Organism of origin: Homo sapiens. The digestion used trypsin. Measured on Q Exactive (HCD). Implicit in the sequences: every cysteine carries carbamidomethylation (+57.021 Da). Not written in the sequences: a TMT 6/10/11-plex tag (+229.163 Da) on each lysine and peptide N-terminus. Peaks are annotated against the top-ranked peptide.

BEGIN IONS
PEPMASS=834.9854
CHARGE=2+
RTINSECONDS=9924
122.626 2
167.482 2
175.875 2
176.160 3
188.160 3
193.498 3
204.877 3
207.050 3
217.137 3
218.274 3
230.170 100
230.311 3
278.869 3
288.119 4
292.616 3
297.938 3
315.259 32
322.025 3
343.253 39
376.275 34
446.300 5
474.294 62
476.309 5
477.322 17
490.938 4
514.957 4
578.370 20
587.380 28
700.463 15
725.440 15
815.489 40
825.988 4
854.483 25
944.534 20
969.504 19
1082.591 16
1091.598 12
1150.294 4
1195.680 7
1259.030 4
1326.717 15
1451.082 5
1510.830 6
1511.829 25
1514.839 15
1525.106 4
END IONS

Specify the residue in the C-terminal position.
Lysine (K).

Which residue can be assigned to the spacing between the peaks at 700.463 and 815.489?
Observed difference: 115.026. Matching residue: aspartate (D). Residue mass: 115.027.

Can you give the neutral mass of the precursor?
The expression (m/z − 1.00728) × 2 evaluates to 1667.956 Da.

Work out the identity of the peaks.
{"230.17": "cleaved tag", "474.29": "b2", "815.49": "b5", "343.25": "b1", "376.28": "y1", "315.26": "a1", "587.38": "b3", "854.48": "y5", "578.37": "y3", "944.53": "b6", "969.50": "y6", "477.32": "y2", "1082.59": "y7", "700.46": "b4", "1326.72": "y9", "725.44": "y4", "1091.60": "b7", "1195.68": "y8", "446.30": "a2", "825.99": "p-H2O^2+"}

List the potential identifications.
IMLLDEFTTK [very high]

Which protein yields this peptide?
Syntaxin-binding protein 3 (STXBP3, O00186), residues 34 to 43.